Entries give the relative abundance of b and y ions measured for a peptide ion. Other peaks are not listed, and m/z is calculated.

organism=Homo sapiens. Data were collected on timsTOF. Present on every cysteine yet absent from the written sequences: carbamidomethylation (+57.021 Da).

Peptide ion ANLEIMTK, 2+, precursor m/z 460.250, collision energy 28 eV
248.160 / 40% "y2"
299.171 / 36% "b3"
379.201 / 35% "y3"
428.214 / 18% "b4"
492.285 / 63% "y4"
541.298 / 18% "b5"
621.328 / 55% "y5"
672.339 / 21% "b6"
734.412 / 100% "y6"
773.386 / 21% "b7"
848.455 / 39% "y7"

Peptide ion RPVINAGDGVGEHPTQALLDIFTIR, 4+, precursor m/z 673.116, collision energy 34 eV
268.663 / 65% "y4++"
288.203 / 46% "y2"
326.200 / 76% "b6++"
389.251 / 74% "y3"
440.735 / 94% "b9++"
466.314 / 36% "b4"
536.319 / 80% "y4"
580.357 / 58% "b5"
649.403 / 38% "y5"
651.394 / 48% "b6"
708.415 / 30% "b7"
750.881 / 56% "b15++"
762.930 / 69% "y13++"
764.430 / 100% "y6"
814.911 / 87% "b16++"
823.442 / 73% "b8"
850.429 / 65% "b17++"
855.962 / 59% "y15++"
877.514 / 52% "y7"
880.464 / 33% "b9"
905.497 / 54% "y16++"
906.971 / 39% "b18++"
934.007 / 28% "y17++"
963.513 / 73% "b19++"
979.532 / 62% "b10"
990.598 / 23% "y8"
991.521 / 57% "y18++"
1020.031 / 62% "y19++"
1021.027 / 47% "b20++"
1077.569 / 17% "b21++"
1165.596 / 56% "b12"
1387.794 / 53% "y12"

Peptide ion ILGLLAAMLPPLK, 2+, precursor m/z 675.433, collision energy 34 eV
284.197 / 54% "b3"
357.250 / 67% "y3"
397.281 / 43% "b4"
454.302 / 68% "y4"
510.365 / 48% "b5"
567.386 / 54% "y5"
581.402 / 58% "b6"
652.439 / 59% "b7"
698.427 / 37% "y6"
769.464 / 78% "y7"
783.480 / 79% "b8"
840.501 / 100% "y8"
896.564 / 73% "b9"
953.585 / 90% "y9"
1066.669 / 39% "y10"
1123.691 / 32% "y11"
1236.775 / 62% "y12"

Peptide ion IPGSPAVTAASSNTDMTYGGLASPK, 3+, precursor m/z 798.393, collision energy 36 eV
331.198 / 60% "y3"
355.198 / 50% "b4"
523.287 / 64% "b6"
620.798 / 99% "y12++"
622.356 / 67% "b7"
629.362 / 30% "y7"
723.404 / 64% "b8"
792.425 / 76% "y8"
794.441 / 61% "b9"
800.370 / 100% "y16++"
865.478 / 68% "b10"
893.473 / 54% "y9"
952.510 / 86% "b11"
1019.991 / 82% "y21++"
1024.513 / 67% "y10"
1139.540 / 32% "y11"
1140.544 / 23% "y24++"

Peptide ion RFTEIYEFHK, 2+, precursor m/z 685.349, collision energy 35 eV
431.240 / 61% "y3"
534.267 / 80% "b4"
560.283 / 43% "y4"
647.351 / 100% "b5"
723.346 / 47% "y5"
810.414 / 35% "b6"
836.430 / 46% "y6"
939.457 / 47% "b7"
1066.520 / 36% "y8"
1086.526 / 49% "b8"
1213.589 / 20% "y9"
1223.584 / 46% "b9"

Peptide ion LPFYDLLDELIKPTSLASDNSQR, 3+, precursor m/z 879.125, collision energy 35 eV
358.213 / 19% "b3"
504.252 / 32% "y4"
521.276 / 50% "b4"
636.303 / 25% "b5"
652.334 / 31% "y12++"
706.311 / 20% "y6"
708.876 / 45% "y13++"
749.387 / 22% "b6"
777.349 / 30% "y7"
779.432 / 22% "b13++"
862.471 / 39% "b7"
873.472 / 33% "b15++"
887.453 / 34% "y16++"
977.465 / 54% "y9"
977.498 / 46% "b8"
1058.050 / 48% "y19++"
1078.512 / 96% "y10"
1106.540 / 18% "b9"
1139.582 / 63% "y20++"
1175.565 / 14% "y11"
1213.116 / 100% "y21++"
1303.660 / 23% "y12"

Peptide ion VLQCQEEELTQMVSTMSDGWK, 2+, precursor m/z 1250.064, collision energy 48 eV
390.214 / 53% "y3"
505.241 / 48% "y4"
592.273 / 73% "y5"
629.308 / 90% "b5"
723.313 / 68% "y6"
758.350 / 45% "b6"
824.361 / 89% "y7"
887.393 / 66% "b7"
911.393 / 40% "y8"
1010.461 / 70% "y9"
1016.435 / 38% "b8"
1129.519 / 38% "b9"
1141.502 / 53% "y10"
1230.567 / 93% "b10"
1269.560 / 89% "y11"
1370.608 / 38% "y12"
1483.692 / 51% "y13"
1489.666 / 100% "b12"
1588.735 / 53% "b13"